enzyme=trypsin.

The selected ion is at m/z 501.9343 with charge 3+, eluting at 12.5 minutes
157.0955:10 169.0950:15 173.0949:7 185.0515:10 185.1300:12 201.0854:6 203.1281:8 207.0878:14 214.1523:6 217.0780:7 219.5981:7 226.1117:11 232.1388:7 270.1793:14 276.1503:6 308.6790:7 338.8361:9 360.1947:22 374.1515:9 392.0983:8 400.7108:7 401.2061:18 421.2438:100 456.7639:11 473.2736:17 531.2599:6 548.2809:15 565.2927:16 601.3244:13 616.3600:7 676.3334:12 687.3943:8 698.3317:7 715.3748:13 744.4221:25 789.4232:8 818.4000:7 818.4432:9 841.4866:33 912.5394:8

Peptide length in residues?
It has 13 residues.

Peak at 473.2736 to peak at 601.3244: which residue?
Delta = 128.0508; match: glutamine (Q) (residue mass 128.0586).

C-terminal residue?
Residue: arginine (R).

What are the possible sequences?
KGTNFQLNQLQGR, 99%

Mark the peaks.
232.1388 → y2
360.1947 → y3
473.2736 → y4
601.3244 → y5
715.3748 → y6
401.2061 → b4
548.2809 → b5
676.3334 → b6
789.4232 → b7
698.3317 → y6-NH3
169.0950 → b2-NH3
531.2599 → b5-NH3

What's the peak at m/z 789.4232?
That peak, m/z 789.4232, is b7: the first 7 residues (KGTNFQL), charge 1+.

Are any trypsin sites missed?
n = 1; after K1.

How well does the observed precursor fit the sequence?
We calculate m/z 501.9391, so the error is -9.5 ppm.